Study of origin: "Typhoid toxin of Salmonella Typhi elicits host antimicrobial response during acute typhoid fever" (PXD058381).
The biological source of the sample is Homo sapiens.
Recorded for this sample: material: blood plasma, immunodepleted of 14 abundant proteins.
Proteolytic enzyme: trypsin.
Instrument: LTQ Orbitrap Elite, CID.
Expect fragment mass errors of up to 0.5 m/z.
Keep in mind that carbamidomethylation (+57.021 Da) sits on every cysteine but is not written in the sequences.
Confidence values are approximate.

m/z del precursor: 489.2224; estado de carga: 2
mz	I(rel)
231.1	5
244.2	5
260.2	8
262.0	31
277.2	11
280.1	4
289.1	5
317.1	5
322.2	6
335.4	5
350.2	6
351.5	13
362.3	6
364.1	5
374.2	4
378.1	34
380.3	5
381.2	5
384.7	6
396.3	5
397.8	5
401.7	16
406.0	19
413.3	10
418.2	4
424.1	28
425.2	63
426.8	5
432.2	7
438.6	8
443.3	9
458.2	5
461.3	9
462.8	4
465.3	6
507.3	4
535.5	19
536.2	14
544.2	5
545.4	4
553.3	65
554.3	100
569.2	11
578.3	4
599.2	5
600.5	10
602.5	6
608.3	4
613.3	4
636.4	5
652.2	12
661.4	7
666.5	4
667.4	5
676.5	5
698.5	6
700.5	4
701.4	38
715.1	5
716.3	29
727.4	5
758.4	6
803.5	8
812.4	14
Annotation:
244.2 y2-H2O
262.0 y2
277.2 b2
351.5 y5++
396.3 a3
401.7 y6++
424.1 b3
425.2 y3
553.3 b4
554.3 y4
701.4 y5
716.3 b5
803.5 b6
Best candidate: (fo)-FTFEYSR (confidence 90%)
Explained intensity: 53%
Source protein: Afamin (AFM, P43652)
Organism: Homo sapiens
Observed mass: 976.430 Da